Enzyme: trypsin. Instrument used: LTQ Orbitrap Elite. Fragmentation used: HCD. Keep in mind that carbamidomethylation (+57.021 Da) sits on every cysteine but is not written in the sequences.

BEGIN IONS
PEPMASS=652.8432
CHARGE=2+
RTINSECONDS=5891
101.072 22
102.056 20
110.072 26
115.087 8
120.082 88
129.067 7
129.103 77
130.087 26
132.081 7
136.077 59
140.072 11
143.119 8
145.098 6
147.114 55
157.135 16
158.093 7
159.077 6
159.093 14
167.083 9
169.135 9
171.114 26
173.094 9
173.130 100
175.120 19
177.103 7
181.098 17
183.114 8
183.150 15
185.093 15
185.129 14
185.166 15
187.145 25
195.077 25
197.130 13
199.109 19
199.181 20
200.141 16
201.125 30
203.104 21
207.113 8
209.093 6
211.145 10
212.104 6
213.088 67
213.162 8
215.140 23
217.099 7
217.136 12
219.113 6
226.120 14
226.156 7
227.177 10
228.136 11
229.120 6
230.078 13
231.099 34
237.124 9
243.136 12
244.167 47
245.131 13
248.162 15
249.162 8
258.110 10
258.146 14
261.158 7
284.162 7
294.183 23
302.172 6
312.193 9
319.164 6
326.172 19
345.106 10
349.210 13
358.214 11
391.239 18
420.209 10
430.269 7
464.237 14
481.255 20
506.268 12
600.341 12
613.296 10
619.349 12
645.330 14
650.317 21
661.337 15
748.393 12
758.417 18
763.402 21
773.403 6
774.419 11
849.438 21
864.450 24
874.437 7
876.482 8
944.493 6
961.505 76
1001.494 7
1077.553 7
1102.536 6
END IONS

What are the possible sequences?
{"ETIPTLWDTTK": "confident"}

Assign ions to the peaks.
102.06 -> a(1); 129.10 -> y(1)-18; 130.09 -> y(1)-17; 147.11 -> y(1); 159.09 -> imm(W); 203.10 -> a(2); 213.09 -> b(2)-18; 231.10 -> b(2); 248.16 -> y(2); 294.18 -> internal TIP-18; 312.19 -> internal TIP; 326.17 -> b(3)-18; 349.21 -> y(3); 464.24 -> y(4); 481.26 -> y(8)^2+; 650.32 -> y(5); 763.40 -> y(6); 864.45 -> y(7); 961.51 -> y(8)

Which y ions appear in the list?
y1, y2, y3, y4, y5, y6, y7 and y8.